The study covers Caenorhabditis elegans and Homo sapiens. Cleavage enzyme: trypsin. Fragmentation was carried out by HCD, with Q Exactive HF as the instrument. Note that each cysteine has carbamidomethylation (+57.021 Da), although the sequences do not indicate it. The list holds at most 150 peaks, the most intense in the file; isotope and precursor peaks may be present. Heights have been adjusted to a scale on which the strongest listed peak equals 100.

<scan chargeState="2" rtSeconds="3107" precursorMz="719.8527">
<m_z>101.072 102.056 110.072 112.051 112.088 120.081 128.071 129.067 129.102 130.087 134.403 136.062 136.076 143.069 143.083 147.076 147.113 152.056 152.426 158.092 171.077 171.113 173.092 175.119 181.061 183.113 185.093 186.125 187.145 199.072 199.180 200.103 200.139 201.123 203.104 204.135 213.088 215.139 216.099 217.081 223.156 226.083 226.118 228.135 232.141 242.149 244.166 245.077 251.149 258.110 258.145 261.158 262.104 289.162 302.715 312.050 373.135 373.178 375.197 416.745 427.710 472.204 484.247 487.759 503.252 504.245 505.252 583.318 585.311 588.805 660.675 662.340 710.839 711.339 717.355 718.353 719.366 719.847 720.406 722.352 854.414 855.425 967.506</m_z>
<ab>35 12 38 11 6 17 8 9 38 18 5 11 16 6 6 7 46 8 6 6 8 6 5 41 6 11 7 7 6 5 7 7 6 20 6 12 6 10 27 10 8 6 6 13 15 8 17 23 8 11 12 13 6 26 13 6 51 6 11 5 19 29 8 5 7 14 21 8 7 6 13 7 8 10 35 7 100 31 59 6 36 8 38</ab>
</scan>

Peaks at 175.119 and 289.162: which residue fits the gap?
For a gap of 114.043, the match is asparagine (N), with residue mass 114.043.

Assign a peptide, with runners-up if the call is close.
DEQVLHGEIENR
Match confidence: 0.99
Alternatives: none found

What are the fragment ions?
* 101.072 = imm(Q)
* 102.056 = imm(E)
* 110.072 = imm(H)
* 112.088 = imm(R-NH3)
* 158.092 = y1-NH3
* 175.119 = y1
* 217.081 = a2
* 245.077 = b2
* 289.162 = y2
* 373.135 = b3
* 427.710 = y7++
* 472.204 = b4
* 484.247 = y8++
* 588.805 = y10-H2O++
* 662.340 = y11++
* 710.839 = precursor-H2O++
* 711.339 = precursor-NH3++
* 717.355 = y6
* 718.353 = y6 isotope
* 719.847 = precursor++
* 722.352 = b6
* 854.414 = y7
* 855.425 = y7 isotope
* 967.506 = y8

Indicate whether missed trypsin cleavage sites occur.
None present.